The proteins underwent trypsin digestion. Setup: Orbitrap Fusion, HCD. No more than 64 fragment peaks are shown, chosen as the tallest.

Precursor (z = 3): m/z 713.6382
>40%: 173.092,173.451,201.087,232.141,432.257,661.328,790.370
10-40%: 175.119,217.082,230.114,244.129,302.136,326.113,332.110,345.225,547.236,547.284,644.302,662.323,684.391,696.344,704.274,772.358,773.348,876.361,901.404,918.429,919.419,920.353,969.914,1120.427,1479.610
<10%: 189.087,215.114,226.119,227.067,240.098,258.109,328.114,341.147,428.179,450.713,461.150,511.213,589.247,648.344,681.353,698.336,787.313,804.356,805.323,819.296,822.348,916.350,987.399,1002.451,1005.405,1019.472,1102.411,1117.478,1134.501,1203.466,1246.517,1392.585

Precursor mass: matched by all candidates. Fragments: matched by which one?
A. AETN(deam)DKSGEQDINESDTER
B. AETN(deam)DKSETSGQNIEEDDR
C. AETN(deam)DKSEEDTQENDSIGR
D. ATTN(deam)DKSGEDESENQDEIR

Choice C, AETN(deam)DKSEEDTQENDSIGR. Count the b and y ions that match: 7 for A, 8 for B, 19 for C and 2 for D.

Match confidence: 95%
Matched peaks: a2 173.092, y1 175.119, TN(deam)-CO internal 189.087, b2 201.087, y2-NH3 215.114, TN(deam) internal 217.082, TQ internal 230.114, y2 232.141, QE-H2O internal 240.098, DK internal 244.129, QE internal 258.109, b3 302.136, TN(deam)D internal 332.110, y3 345.225, y4 432.257, y8-H2O++ 450.713, ETN(deam)D internal 461.150, y5 547.284, y6-NH3 644.302, y6 661.328, y7-H2O 772.358, y7-NH3 773.348, y7 790.370, y14++ 804.356, b8 876.361, y8-NH3 901.404, y8 918.429, y17++ 969.914, b9-H2O 987.399, y9-NH3 1002.451, b9 1005.405, y9 1019.472, b10-H2O 1102.411, y10-NH3 1117.478, b10 1120.427, y10 1134.501, b11-H2O 1203.466, y11-NH3 1246.517, y12 1392.585, y13 1479.610